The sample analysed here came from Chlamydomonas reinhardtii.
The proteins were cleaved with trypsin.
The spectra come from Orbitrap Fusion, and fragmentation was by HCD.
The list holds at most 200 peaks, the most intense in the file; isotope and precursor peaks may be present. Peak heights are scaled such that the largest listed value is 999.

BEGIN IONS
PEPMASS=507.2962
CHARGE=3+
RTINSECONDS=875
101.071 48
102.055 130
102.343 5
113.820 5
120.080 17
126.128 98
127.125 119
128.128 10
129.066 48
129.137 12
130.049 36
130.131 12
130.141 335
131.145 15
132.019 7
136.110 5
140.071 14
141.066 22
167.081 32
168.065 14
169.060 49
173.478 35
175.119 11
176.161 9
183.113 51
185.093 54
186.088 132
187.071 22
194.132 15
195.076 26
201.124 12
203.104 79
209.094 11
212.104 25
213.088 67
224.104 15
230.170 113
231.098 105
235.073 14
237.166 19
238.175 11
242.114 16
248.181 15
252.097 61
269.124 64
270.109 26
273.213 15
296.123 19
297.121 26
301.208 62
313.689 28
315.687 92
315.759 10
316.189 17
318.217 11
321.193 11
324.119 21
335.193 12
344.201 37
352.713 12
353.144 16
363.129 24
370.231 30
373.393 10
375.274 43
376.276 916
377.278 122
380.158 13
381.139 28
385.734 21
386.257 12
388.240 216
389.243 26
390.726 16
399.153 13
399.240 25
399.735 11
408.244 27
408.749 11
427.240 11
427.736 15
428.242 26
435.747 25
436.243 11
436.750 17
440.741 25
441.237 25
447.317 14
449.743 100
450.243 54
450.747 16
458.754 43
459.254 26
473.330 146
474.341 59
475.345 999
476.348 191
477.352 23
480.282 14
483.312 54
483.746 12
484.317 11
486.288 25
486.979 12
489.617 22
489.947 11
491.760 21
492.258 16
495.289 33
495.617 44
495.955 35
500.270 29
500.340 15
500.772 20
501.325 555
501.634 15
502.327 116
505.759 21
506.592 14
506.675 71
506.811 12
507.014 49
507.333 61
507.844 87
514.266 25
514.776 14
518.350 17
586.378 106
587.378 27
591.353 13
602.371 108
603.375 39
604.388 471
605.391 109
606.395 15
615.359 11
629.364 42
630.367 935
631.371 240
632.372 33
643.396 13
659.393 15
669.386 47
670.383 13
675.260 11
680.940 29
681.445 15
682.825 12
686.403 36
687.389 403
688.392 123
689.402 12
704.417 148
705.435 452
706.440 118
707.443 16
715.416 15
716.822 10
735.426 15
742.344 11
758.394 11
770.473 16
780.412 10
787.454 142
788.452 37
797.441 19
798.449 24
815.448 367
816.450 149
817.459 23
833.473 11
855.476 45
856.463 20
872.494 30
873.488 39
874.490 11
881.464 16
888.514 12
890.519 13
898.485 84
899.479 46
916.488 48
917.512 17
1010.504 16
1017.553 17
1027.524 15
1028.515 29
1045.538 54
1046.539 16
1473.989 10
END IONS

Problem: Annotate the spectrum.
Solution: 376.276: y1 +K(tmt), 475.345: y2 +V, 238.175: y2^2, 604.388: y3 +E, 705.435: y4 +T, 890.519: y6 +GQ, 301.208: b1 +(tmt)-A, 388.240: b2 +S, 501.325: b3 +L, 630.367: b4 +E, 687.389: b5 +G, 815.448: b6 +Q, 916.488: b7 +T, 1045.538: b8 +E, 586.378: y3-18, 408.244: y5-18^2, 873.488: y6-17, 370.231: b2-18, 483.312: b3-18, 797.441: b6-18, 898.485: b7-18, 1027.524: b8-18, 1028.515: b8-17, 273.213: a1, 473.330: a3, 602.371: a4, 659.393: a5, 787.454: a6, 169.060: EG-18 internal, 183.113: SL-18 internal, 186.088: GQ internal, 187.071: EG internal, 201.124: SL internal, 203.104: TE-28 internal, 213.088: TE-18 internal, 231.098: TE internal, 101.071: immonium Q, 102.055: immonium E, 230.170: tag ion, 126.128: reporter ion, 127.125: reporter ion, 128.128: reporter ion, 129.137: reporter ion, 130.131: reporter ion, 130.141: reporter ion, 131.145: reporter ion, 377.278: y1 M+1, 389.243: b2 M+1, 408.749: y5-18^2 M+1, 476.348: y2 M+1, 477.352: y2 M+2, 484.317: b3-18 M+1, 502.327: b3 M+1, 587.378: y3-18 M+1, 603.375: a4 M+1, 605.391: y3 M+1, 606.395: y3 M+2, 631.371: b4 M+1, 632.372: b4 M+2, 688.392: b5 M+1, 706.440: y4 M+1, 707.443: y4 M+2, 788.452: a6 M+1, 816.450: b6 M+1, 817.459: b6 M+2, 874.490: y6-17 M+1, 1046.539: b8 M+1

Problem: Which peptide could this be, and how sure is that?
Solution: (tmt)-ASLEGQTEVK(tmt)
Certainty: 99%

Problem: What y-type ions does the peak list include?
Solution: y1, y2, y3, y4 and y6.

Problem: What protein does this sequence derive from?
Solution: Transmembrane 9 superfamily member (CHLRE_10g439850v5, A8IIL1), residues 161 to 170.

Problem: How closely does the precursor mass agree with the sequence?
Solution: We calculate m/z 507.2959, so the error is +0.6 ppm.

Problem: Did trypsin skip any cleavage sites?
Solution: It has none.